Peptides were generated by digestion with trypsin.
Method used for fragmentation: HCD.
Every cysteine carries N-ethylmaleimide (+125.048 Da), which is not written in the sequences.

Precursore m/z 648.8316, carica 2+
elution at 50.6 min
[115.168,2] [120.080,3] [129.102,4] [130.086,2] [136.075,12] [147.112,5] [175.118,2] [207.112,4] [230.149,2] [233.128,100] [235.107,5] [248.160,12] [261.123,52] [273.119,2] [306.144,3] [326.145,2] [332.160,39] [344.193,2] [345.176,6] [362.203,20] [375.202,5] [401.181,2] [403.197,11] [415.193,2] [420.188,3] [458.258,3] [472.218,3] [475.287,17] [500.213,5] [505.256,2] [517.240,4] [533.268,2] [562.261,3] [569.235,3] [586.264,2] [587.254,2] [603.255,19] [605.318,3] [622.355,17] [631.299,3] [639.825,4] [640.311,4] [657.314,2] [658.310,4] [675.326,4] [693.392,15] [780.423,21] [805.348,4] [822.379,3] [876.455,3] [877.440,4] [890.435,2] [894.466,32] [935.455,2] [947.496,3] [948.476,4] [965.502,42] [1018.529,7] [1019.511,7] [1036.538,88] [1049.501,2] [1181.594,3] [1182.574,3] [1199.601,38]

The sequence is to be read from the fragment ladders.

The precursor ion at m/z 648.8316 carries charge 2+, so its neutral mass is 1295.649 Da.

From a start of water plus a proton (19.018), the y ions read from the C-terminal end:
y1 147.112: +128.094 = K
y2 248.160: +101.048 = T
y3 362.203: +114.043 = N
y4 475.287: +113.084 = L/I
y5 622.355: +147.068 = F
y6 693.392: +71.037 = A
y7 780.423: +87.031 = S
y8 894.466: +114.043 = N
y9 965.502: +71.036 = A
y10 1036.538: +71.036 = A
y11 1199.601: +163.063 = Y
Going from the last y ion to the whole peptide (MH+): 97.05 = P

With a proton (1.007) as the starting point, the b ladder from the N-terminus reads:
b2 261.123: +260.116 = possibly L/I + M(+15.99), or P + Y (order not shown)
b3 332.160: +71.037 = A
b4 403.197: +71.037 = A
b5 517.240: +114.043 = N
b 822.379: +305.139 = residues left unassigned
b 935.455: +113.076 = L/I
b 1049.501: +114.046 = N
Subtracting water and the last b ion from MH+: 229.14 = possibly K + T (order not shown)

The match is the peptide PYAANSAFLNTK. Its calculated mass is 1295.651 Da. Note that the steps do not separate L from I.

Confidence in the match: 0.99
What each peak is: 233.128 [a2], 1036.538 [y10], 261.123 [b2], 965.502 [y9], 332.160 [b3], 1199.601 [y11], 894.466 [y8], 780.423 [y7], 362.203 [y3], 622.355 [y5], 475.287 [y4], 693.392 [y6], 136.075 [imm Y], 248.160 [y2], 403.197 [b4], 1019.511 [y10-NH3], 1018.529 [y10-H2O], 345.176 [y3-NH3], 375.202 [a4], 500.213 [b5-NH3], 235.107 [internal YA], 147.112 [y1], 129.102 [y1-H2O], 639.825 [p-H2O 2+], 517.240 [b5], 948.476 [y9-NH3], 877.440 [y8-NH3], 207.112 [internal YA-CO], 805.348 [b8-NH3], 306.144 [internal YAA], 420.188 [internal YAAN], 822.379 [b8], 1182.574 [y11-NH3], 120.080 [imm F], 1181.594 [y11-H2O], 876.455 [y8-H2O], 947.496 [y9-H2O], 458.258 [y4-NH3], 230.149 [y2-H2O], 273.119 [internal ANS], 130.086 [y1-NH3], 344.193 [y3-H2O], 935.455 [b9], 1049.501 [b10], 586.264 [b6-H2O]